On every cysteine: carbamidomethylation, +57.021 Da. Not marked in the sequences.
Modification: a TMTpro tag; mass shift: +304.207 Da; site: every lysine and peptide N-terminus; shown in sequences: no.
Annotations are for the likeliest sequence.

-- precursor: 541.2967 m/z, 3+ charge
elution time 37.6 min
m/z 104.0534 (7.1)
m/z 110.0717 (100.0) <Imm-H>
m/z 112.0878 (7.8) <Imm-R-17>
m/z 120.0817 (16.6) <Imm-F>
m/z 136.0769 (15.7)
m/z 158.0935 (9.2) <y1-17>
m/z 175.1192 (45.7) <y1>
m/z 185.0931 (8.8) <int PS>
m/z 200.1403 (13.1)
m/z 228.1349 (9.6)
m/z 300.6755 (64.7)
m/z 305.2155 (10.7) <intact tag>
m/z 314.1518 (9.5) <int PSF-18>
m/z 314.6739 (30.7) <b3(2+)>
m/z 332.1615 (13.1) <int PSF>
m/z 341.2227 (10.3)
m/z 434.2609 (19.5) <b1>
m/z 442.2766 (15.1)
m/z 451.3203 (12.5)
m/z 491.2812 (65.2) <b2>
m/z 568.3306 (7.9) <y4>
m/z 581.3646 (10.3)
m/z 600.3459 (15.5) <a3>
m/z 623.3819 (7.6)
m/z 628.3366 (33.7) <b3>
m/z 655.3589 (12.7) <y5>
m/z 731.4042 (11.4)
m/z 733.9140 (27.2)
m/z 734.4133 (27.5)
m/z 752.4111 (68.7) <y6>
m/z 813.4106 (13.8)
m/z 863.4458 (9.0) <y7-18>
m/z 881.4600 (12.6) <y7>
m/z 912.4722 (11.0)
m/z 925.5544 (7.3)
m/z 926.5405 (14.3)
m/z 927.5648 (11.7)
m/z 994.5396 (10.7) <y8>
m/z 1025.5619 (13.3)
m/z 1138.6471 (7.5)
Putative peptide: EGHLEPSFVFR 0.99
Modified residues: only the fixed ones
Monoisotopic mass: 1620.8585 Da
Mass error: +6.0 ppm
Bond coverage: 8 of 10
From protein: Phosphatidylinositol 4-phosphate 3-kinase C2 domain-containing subunit alpha (Pik3c2a, Q61194)
Species: Mus musculus

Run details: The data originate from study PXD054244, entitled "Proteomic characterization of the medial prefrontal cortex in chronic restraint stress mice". Sample source (organism): Mus musculus. Proteins were cut into peptides with trypsin. Note that the instrument was Orbitrap Fusion Lumos.